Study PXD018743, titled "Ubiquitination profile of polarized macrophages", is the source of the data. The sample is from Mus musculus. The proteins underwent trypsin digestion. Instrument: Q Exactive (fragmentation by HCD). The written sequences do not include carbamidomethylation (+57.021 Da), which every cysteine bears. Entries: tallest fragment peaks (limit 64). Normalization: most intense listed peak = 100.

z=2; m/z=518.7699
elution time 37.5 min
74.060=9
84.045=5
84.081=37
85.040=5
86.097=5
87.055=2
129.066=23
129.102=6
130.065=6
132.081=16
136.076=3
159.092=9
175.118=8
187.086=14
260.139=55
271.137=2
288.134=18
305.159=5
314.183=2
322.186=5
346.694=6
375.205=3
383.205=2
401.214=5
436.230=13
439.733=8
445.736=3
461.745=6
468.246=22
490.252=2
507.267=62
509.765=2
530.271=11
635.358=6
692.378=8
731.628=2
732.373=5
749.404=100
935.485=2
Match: TWK(+114.04)ANFR
Estimated confidence: 99%
Chemical formula: C47H69N15O12
Theoretical neutral mass: 1035.5250 Da
Precursor mass error: +0.2 ppm
Matched intensity: 66%
Neutral mass: 1035.525 Da
Residues whose order the peaks leave open: none
Identified fragments: 74.060 a1+, 87.055 immonium N, 159.092 immonium W, 175.118 y1+, 260.139 a2+, 288.134 b2+, 305.159 y2-NH3+, 314.183 K(+114.04)A internal, 322.186 y2+, 375.205 y5++, 436.230 y3+, 468.246 y6++, 507.267 y4+, 509.765 parent-H2O++, 530.271 b3+, 732.373 y5-NH3+, 749.404 y5+, 935.485 y6+